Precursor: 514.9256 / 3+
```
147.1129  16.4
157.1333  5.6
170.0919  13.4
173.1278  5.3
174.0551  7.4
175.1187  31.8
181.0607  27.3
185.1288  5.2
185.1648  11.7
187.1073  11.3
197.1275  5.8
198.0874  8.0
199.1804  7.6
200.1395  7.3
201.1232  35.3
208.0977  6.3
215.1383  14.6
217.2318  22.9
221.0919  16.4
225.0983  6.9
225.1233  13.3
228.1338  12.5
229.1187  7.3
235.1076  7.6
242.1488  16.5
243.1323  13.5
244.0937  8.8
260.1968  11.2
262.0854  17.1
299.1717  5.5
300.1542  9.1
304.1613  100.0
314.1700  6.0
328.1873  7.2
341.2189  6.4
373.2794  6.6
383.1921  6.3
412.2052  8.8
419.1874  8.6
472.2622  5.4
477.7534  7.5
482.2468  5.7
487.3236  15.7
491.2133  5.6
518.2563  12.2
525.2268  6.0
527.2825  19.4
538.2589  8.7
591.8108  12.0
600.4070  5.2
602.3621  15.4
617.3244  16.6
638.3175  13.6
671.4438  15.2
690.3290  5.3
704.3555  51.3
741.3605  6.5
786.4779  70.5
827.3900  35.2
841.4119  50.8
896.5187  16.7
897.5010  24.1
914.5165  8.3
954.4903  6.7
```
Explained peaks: 175.12 is y1, 198.09 is b2-CH4SO, 262.09 is b2, 304.16 is y2, 314.17 is int. VVD, 328.19 is int. VDI, 412.21 is y7-H2O²⁺, 419.19 is y3, 477.75 is y8²⁺, 518.26 is y4, 591.81 is y10²⁺, 617.32 is y5, 704.36 is y6, 841.41 is y7, 954.49 is y8
Top hit: NM[Oxidation]VDIIHSVVDER - confident, 99%
Mods: oxidation on M2; Molecular formula: C64H107N19O23S; Calculated monoisotopic mass: 1541.7508 Da; Source protein: Propionyl-CoA carboxylase beta chain, mitochondrial (PCCB, P05166); Location: 315-327; Measured neutral mass: 1541.755 Da; Termini: one end was not made by the enzyme

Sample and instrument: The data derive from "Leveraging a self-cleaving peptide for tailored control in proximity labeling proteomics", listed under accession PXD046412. Origin (species): Homo sapiens. The sample: material: cells; extract: streptavidin pull-down of biotinylated proteins. Proteins were cut into peptides with trypsin. Data were collected on Q Exactive HF. Charge deconvolution was applied to those fragments whose charge was readable.